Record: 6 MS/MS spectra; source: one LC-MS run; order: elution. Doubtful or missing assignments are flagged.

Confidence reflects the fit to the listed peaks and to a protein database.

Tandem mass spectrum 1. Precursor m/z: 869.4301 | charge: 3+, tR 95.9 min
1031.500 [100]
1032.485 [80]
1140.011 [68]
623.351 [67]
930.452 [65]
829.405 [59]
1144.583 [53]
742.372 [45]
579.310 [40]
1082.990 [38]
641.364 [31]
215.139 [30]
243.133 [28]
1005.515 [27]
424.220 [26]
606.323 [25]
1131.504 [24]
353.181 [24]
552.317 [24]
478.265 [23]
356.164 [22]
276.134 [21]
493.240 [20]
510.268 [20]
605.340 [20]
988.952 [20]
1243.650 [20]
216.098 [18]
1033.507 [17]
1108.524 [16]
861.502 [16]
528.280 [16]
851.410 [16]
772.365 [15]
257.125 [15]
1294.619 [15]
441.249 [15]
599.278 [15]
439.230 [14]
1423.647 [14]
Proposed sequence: EIMAQQATATTSEVITTSYTTTTR at M+1 (0.90)
Calculated monoisotopic mass: 2604.2589 Da | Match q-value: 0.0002 | Stretches of unproven order: E1-I2, M3-A7, T8-E13, T21-R24
Labelled peaks: [(215.14, "a2"), (243.13, "b2"), (257.13, "int(QQ)"), (356.16, "b3-H2O"), (478.27, "y4"), (579.31, "y5"), (742.37, "y6"), (772.37, "b7"), (829.41, "y7"), (930.45, "y8"), (1031.50, "y9"), (1144.58, "y10"), (1243.65, "y11")]

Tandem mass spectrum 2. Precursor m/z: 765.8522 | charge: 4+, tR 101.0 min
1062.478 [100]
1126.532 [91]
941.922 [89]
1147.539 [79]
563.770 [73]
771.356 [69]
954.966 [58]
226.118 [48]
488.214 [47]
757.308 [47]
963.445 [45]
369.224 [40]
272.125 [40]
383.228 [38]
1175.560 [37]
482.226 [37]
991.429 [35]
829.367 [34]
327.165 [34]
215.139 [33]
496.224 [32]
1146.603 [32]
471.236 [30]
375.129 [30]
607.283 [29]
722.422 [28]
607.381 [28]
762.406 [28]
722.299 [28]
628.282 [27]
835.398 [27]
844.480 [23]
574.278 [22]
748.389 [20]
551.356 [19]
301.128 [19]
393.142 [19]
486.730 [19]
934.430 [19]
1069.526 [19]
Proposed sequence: unknown

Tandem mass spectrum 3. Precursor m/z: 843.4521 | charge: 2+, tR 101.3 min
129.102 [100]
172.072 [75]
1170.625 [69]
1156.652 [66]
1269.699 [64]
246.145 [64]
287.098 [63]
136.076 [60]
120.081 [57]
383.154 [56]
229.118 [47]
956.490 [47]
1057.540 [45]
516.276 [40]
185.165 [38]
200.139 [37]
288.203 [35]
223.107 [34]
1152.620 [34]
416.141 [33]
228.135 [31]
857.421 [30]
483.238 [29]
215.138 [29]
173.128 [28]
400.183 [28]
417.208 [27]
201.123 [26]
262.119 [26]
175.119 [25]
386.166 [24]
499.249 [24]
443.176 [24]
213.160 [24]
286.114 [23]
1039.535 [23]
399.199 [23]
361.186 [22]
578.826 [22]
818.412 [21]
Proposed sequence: VKELEEEVTLVGNNL (0.90)
Calculated monoisotopic mass: 1684.8883 Da | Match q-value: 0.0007 | Stretches of unproven order: V1-E7, G12-N13, N14-L15
Labelled peaks: [(228.14, "y2-H2O"), (229.12, "y2-NH3"), (246.15, "y2"), (286.11, "int(GNN)"), (399.20, "y4-H2O"), (400.18, "y4-NH3"), (417.21, "y4"), (499.25, "y5-NH3"), (516.28, "y5"), (857.42, "b7"), (956.49, "b8"), (1039.54, "b9-H2O"), (1057.54, "b9"), (1152.62, "b10-H2O"), (1170.63, "b10"), (1269.70, "b11")]

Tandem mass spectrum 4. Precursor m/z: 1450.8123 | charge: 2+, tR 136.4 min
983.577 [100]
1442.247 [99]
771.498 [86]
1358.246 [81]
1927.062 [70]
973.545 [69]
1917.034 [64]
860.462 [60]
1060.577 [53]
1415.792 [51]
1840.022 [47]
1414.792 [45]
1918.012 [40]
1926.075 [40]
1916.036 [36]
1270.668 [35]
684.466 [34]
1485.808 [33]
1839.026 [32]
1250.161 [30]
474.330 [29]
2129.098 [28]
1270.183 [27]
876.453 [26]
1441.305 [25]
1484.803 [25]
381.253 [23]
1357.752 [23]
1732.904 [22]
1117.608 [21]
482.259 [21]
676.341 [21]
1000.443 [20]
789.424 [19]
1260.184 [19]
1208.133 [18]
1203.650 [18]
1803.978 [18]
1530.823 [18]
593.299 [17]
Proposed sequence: AIPVIGDGHISPVIDGN[Deamidated]FLPDSPITLLK at M+1 (0.85) or AIPVIGDGHISPVIDGNFLPDSPITLLK at M+2 (0.05)
A deamidated peptide is hard to tell from a heavier isotope of the unmodified one.
Calculated monoisotopic mass: 2898.5743 Da | Stretches of unproven order: P3-V4, G6-D7, G8-H9, P12-I14, G16-L19, P20-D21, P23-I24, T25-K28
Labelled peaks (best match): [(381.25, "b4"), (474.33, "y4"), (684.47, "y6"), (771.50, "y7"), (860.46, "b9"), (973.55, "b10"), (983.58, "y9"), (1060.58, "b11"), (1117.61, "y21++"), (1203.65, "y23++"), (1260.18, "y24++"), (1358.25, "y26++"), (1414.79, "y27++"), (1415.79, "y13"), (1441.31, "prec-H2O++"), (1484.80, "b15"), (1485.81, "b15 isotope"), (1530.82, "y14"), (1840.02, "y17"), (1917.03, "b19"), (1927.06, "y18"), (2129.10, "b21")]

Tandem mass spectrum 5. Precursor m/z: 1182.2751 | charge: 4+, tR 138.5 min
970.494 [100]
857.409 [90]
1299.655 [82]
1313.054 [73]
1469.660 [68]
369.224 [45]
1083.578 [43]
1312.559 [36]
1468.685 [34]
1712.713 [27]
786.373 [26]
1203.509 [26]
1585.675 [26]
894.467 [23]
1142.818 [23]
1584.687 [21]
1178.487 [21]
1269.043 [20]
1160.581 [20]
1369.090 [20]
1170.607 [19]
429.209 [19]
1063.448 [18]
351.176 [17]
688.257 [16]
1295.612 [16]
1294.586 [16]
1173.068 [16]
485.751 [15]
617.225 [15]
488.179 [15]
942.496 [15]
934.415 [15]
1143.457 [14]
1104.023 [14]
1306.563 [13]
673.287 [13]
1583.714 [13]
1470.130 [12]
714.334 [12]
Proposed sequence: SREGENIAIISEPTC[Carbamidomethyl]EEALSMWMDEFIDYKDEGYC[Carbamidomethyl]ANPPR at M+3 (0.90)
Calculated monoisotopic mass: 4722.0659 Da | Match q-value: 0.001 | Stretches of unproven order: S1-N6, P13-A18, W22-I27, Y29-K30, D31-E32, G33-Y34, C35-N37, P38-R40
Labelled peaks: [(369.22, "y3"), (429.21, "b8++"), (485.75, "b9++"), (488.18, "int(EPTC[Carbamidomethyl])"), (617.23, "int(PTC[Carbamidomethyl]EE)"), (673.29, "b6"), (688.26, "int(PTC[Carbamidomethyl]EEA)"), (714.33, "y6"), (786.37, "b7"), (857.41, "b8"), (934.42, "y8"), (942.50, "a9"), (970.49, "b9"), (1083.58, "b10"), (1170.61, "b11"), (1178.49, "y10"), (1203.51, "y19++"), (1269.04, "y20++"), (1299.66, "b12"), (1312.56, "y21++"), (1313.05, "y21++ isotope"), (1369.09, "y22++"), (1469.66, "y12"), (1584.69, "y13"), (1712.71, "y28++")]

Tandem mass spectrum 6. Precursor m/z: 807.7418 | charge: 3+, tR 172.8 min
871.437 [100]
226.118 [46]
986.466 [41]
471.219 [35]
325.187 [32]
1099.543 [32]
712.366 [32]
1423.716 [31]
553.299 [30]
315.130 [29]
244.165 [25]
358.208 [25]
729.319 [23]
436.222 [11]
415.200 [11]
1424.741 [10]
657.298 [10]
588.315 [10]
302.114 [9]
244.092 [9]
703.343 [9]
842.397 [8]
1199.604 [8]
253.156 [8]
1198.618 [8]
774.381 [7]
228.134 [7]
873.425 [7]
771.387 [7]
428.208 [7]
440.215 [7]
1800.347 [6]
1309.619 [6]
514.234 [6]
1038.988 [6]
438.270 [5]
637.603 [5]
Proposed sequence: [Carbamyl]-LAQDWLDIPQVLDPADMVNPK (0.85)
Calculated monoisotopic mass: 2420.2046 Da | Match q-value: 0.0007 | Stretches of unproven order: L1-A2, Q3-D4, L6-I8, P9-Q10, M17-V18, P20-K21
Labelled peaks: [(226.12, "int(PQ)"), (228.13, "b2"), (244.09, "int(QD)"), (244.17, "y2"), (302.11, "int(DW)"), (315.13, "int(AQD)"), (325.19, "int(PQV)"), (358.21, "y3"), (415.20, "int(DWL)"), (436.22, "y8++"), (438.27, "int(IPQV)"), (471.22, "b4"), (514.23, "int(PADMV)"), (553.30, "int(PQVLD)"), (588.32, "y5"), (657.30, "b5"), (703.34, "y6"), (712.37, "y13++"), (774.38, "y7"), (871.44, "y8"), (986.47, "y9"), (1099.54, "y10"), (1198.62, "y11"), (1423.72, "y13")]

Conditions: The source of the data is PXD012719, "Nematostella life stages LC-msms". The specimen is from Nematostella vectensis. Digestion: trypsin. Acquisition details: instrument Q Exactive, fragmentation HCD.